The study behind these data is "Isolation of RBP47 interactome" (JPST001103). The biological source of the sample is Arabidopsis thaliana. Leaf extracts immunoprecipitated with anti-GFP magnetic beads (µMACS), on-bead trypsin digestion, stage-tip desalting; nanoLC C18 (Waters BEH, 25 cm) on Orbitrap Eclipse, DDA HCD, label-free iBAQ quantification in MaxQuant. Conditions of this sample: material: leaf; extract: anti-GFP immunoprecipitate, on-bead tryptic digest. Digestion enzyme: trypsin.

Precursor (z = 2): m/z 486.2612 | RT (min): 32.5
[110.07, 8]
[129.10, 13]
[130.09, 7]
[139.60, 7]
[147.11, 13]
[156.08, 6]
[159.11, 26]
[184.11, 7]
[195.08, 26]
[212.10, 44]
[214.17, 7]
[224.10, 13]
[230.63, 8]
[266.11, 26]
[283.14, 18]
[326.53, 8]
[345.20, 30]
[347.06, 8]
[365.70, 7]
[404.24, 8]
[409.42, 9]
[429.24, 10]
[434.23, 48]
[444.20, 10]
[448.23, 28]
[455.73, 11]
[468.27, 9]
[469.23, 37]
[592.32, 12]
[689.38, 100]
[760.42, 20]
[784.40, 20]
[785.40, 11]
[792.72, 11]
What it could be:
  NPAPSTSAVK (confidence 0.99)
Precursor mass error: -0.5 ppm | Share of listed intensity explained: 52% | Order not fixed by the main ion series: S5-V9
Peak assignments:
y1-H2O: 129.10
y1-NH3: 130.09
y1: 147.11
a2: 184.11
b2-NH3: 195.08
b2: 212.10
b3-NH3: 266.11
b3: 283.14
y7++: 345.20
y9++: 429.24
y6: 592.32
y7: 689.38
y8: 760.42